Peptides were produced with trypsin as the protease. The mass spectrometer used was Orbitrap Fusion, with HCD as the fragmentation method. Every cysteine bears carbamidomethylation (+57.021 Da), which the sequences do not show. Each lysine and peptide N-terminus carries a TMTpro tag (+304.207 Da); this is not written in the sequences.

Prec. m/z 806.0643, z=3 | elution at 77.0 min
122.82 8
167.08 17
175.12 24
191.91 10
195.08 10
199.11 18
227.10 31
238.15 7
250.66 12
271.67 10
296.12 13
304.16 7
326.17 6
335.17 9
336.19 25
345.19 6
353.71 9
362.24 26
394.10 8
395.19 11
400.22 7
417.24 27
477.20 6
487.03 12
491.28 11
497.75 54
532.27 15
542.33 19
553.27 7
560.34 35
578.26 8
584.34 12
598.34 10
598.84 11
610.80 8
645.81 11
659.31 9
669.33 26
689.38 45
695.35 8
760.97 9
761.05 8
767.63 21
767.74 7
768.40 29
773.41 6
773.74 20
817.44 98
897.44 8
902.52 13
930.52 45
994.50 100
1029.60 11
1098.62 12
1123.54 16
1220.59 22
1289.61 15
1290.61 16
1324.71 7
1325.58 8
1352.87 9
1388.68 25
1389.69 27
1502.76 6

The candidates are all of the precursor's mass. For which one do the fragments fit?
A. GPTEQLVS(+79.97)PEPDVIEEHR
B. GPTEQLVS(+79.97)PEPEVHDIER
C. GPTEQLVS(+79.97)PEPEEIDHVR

B, i.e. GPTEQLVS(+79.97)PEPEVHDIER. b and y ions matched in the spectrum: 13 for A, 19 for B and 14 for C.

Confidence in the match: high
Assigned peaks: 175.12: y1 | 304.16: y2 | 417.24: y3 | 532.27: y4 | 669.33: y5 | 335.17: y5++ | 768.40: y6 | 897.44: y7 | 994.50: y8 | 497.75: y8++ | 1123.54: y9 | 1220.59: y10 | 610.80: y10++ | 362.24: b1 | 560.34: b3 | 689.38: b4 | 817.44: b5 | 930.52: b6 | 1029.60: b7 | 400.22: y3-NH3 | 553.27: y9-H2O++ | 1289.61: y11-H3PO4 | 1388.68: y12-H3PO4 | 542.33: b3-H2O | 1098.62: b8-H3PO4 | 1324.71: b10-H3PO4 | 902.52: a6 | 773.41: precursor-H3PO4+++ | 199.11: internal-PT | 227.10: internal-PE | 326.17: internal-PEV | 394.10: internal-S(+79.97)PE | 578.26: internal-PEVHD | 1290.61: y11-H3PO4 isotope | 1389.69: y12-H3PO4 isotope